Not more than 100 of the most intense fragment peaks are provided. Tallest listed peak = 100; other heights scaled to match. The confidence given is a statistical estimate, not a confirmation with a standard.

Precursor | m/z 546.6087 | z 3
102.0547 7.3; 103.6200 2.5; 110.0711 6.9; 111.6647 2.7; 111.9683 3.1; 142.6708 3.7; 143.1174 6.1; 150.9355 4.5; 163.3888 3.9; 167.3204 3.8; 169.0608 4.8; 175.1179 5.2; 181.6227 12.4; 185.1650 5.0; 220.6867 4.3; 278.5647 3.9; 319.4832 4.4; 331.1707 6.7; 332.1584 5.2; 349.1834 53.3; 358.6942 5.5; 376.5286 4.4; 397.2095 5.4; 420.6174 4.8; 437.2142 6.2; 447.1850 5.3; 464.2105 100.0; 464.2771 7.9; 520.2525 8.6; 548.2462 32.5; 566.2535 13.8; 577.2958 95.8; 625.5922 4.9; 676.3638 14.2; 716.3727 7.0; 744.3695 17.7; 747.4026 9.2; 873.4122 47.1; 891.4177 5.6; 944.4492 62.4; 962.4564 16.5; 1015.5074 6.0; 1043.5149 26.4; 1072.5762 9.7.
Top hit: EGELHPVEAVIDSSR, 0.99
Calculated monoisotopic mass: 1636.8057 Da
Backbone bonds with an ion: 8 of 14
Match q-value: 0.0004
Measured neutral mass: 1636.804 Da
Order not shown by the fragments: E1-H5, V7-E8
Explained peaks: y4 = 464.2105, y5 = 577.2958, b9-H2O = 944.4492, y3 = 349.1834, b8-H2O = 873.4122, b5-H2O = 548.2462, b10-H2O = 1043.5149, b7-H2O = 744.3695, b9 = 962.4564, y6 = 676.3638, b5 = 566.2535, y10 = 1072.5762, y7 = 747.4026, a1 = 102.0547, immonium H = 110.0711, y3-H2O = 331.1707, b8-H2O++ = 437.2142, b8 = 891.4177, internal PVEA = 397.2095, y4-NH3 = 447.1850, y1 = 175.1179, b6++ = 332.1584, b2-H2O = 169.0608

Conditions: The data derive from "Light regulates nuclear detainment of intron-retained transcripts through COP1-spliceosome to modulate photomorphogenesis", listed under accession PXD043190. The specimen is from Arabidopsis thaliana. The enzyme used for digestion was trypsin. The peptide ions were fragmented by HCD; the mass spectrometer was Orbitrap Fusion.